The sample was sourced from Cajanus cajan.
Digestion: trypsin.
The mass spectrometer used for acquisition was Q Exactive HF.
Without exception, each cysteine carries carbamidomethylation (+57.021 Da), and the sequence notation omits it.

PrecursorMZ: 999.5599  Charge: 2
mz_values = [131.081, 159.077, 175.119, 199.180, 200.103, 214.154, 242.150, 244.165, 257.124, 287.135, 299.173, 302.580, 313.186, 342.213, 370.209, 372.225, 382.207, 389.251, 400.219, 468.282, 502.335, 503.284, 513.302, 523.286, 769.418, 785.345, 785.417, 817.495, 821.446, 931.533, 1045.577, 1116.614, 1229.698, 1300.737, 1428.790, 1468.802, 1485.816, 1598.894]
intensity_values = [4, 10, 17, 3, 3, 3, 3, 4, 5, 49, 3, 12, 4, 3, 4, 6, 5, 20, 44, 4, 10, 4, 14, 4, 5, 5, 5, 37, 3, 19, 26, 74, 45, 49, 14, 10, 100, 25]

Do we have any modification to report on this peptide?
No, none to report.

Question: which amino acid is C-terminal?
Arginine, symbol R.

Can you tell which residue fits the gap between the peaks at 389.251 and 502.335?
The two peaks differ by 113.084; this matches leucine or isoleucine (L/I), residue mass 113.084.

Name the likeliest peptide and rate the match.
SAQLIGQAIANNPAFITLR
Chance of being right: 99%

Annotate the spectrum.
175.119 y1, 389.251 y3, 502.335 y4, 817.495 y7, 931.533 y8, 1045.577 y9, 1116.614 y10, 1229.698 y11, 1300.737 y12, 1428.790 y13, 1485.816 y14, 1598.894 y15, 159.077 b2, 287.135 b3, 400.219 b4, 513.302 b5, 769.418 b8, 372.225 y3-NH3, 382.207 b4-H2O, 131.081 a2, 200.103 int. AQ, 214.154 int. QL-CO, 242.150 int. QL, 257.124 int. GQA, 299.173 int. IGQ, 313.186 int. AQL, 370.209 int. IGQA

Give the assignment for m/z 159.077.
The peak at m/z 159.077 is assigned to b2, which represents the first 2 residues (SA), charge 1+.

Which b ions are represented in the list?
b2, b3, b4, b5 and b8.

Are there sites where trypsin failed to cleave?
Zero.